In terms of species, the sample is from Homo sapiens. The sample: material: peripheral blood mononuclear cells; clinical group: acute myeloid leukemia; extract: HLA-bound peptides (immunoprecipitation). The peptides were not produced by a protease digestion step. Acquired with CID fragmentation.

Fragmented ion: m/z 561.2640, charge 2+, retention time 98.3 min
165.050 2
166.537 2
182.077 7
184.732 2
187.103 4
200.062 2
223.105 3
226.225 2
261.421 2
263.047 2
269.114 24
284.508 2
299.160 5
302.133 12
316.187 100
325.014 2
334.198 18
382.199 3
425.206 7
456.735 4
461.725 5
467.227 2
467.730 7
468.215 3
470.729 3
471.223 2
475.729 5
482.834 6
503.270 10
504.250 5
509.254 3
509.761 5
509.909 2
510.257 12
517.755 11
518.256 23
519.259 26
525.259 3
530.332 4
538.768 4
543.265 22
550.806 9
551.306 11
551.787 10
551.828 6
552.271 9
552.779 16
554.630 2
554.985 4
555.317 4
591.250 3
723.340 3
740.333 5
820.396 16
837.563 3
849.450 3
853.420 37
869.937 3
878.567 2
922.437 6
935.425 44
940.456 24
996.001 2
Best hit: SVDPHGFISY
Confidence in the match: 99%
Modifications: none
Chemical formula: C52H72N12O16
Backbone bonds with an ion: 7 of 9
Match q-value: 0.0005
Taxon: Homo sapiens
Residues the ladder does not order: H5-F7
Interpreted peaks:
y8: 935.43
b8: 853.42
y2: 269.11
b9: 940.46
y7: 820.40
b3: 302.13
y9++: 517.76
p-H2O++: 552.27
b9-H2O: 922.44
b7: 740.33
b9-H2O++: 461.73
y8++: 468.22
b9++: 470.73
y3: 382.20
y6: 723.34